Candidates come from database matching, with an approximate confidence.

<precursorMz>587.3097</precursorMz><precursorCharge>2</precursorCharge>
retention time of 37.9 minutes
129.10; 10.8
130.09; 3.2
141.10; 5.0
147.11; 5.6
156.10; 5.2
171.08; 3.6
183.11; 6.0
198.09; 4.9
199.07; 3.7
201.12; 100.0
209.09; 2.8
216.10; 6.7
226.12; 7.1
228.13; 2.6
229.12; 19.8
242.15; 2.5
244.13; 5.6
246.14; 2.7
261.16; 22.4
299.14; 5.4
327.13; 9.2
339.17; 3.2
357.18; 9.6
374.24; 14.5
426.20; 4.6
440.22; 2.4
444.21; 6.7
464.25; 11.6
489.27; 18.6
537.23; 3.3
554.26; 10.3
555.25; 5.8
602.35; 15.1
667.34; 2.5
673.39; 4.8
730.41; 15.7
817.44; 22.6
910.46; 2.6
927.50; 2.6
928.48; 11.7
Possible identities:
1) DIQSGALDINK (secure)
Monoisotopic mass: 1172.6037 Da
Bonds covered: 9 of 10
Organism: Homo sapiens
Residues whose order the peaks leave open: D1-I2
Ions assigned:
  129.10 y1-H2O
  130.09 y1-NH3
  147.11 y1
  198.09 internal QS-H2O
  201.12 a2
  216.10 internal QS
  228.13 internal IN
  229.12 b2
  242.15 internal IQ
  244.13 y2-NH3
  261.16 y2
  339.17 b3-H2O
  357.18 b3
  374.24 y3
  426.20 b4-H2O
  444.21 b4
  464.25 y9-H2O++
  489.27 y4
  554.26 b6-H2O
  555.25 b6-NH3
  602.35 y5
  667.34 b7-H2O
  673.39 y6
  730.41 y7
  817.44 y8
  928.48 y9-NH3

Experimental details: The sample was obtained from Homo sapiens. The protease here was trypsin. The fragments were produced by HCD.